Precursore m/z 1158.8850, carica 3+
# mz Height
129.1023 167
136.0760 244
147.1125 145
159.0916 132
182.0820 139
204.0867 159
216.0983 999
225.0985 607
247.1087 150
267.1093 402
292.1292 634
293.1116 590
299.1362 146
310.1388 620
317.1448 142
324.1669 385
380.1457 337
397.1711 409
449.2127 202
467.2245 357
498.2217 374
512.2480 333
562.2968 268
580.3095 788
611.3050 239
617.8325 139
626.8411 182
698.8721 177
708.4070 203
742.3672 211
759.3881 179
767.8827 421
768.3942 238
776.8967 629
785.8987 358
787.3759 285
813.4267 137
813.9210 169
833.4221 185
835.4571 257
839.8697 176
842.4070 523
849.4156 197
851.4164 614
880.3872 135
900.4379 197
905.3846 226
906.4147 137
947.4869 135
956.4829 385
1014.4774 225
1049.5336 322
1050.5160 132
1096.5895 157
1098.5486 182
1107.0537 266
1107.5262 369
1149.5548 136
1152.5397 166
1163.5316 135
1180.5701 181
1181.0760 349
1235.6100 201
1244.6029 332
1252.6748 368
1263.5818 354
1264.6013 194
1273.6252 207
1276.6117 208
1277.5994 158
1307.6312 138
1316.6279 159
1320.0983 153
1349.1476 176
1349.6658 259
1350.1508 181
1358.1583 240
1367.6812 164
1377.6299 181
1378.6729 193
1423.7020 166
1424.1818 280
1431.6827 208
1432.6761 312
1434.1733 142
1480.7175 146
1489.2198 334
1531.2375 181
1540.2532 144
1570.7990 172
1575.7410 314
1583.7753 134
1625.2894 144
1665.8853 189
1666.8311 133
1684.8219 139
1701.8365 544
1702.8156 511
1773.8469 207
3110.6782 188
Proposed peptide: EHSLIKPYQGVGSSSMPLWDFQGSTMLTSQY
Confidence: near certain, 99%
Mods: none
Elemental formula: C155H232N38O49S2
Precursor mass error: +1.7 ppm
Bond coverage: 21 of 30
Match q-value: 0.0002
Fragment assignments: 182.0820: y1, 310.1388: y2, 397.1711: y3, 498.2217: y4, 611.3050: y5, 1773.8469: y15, 267.1093: b2, 467.2245: b4, 580.3095: b5, 708.4070: b6, 1096.5895: b9, 1252.6748: b11, 626.8411: b11++, 698.8721: b13++, 742.3672: b14++, 1570.7990: b15, 785.8987: b15++, 1701.8365: b16, 851.4164: b16++, 956.4829: b18++, 1049.5336: b19++, 1107.0537: b20++, 1180.5701: b21++, 1244.6029: b22++, 1316.6279: b24++, 1432.6761: b26++, 1489.2198: b27++, 292.1292: y2-H2O, 293.1116: y2-NH3, 380.1457: y3-NH3, 449.2127: b4-H2O, 562.2968: b5-H2O, 617.8325: b11-H2O++, 776.8967: b15-H2O++, 1684.8219: b16-NH3, 842.4070: b16-H2O++, 947.4869: b18-H2O++, 1235.6100: b22-H2O++, 1264.6013: b23-NH3++, 1307.6312: b24-H2O++, 1358.1583: b25-H2O++, 1424.1818: b26-NH3++, 1480.7175: b27-NH3++, 1531.2375: b28-NH3++, 216.0983: internal SQ, 225.0985: internal HS, 299.1362: internal TSQ-H2O, 317.1448: internal TSQ, 512.2480: internal PLWD, 787.3759: internal PLWDFQ, 136.0760: Imm-Y, 159.0916: Imm-W, 1181.0760: b21++ isotope

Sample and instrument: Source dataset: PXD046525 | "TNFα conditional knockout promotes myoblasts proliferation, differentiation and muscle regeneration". The sample was taken from Mus musculus. The proteins had been digested by trypsin. MS/MS on Orbitrap Exploris 480, fragmentation by HCD.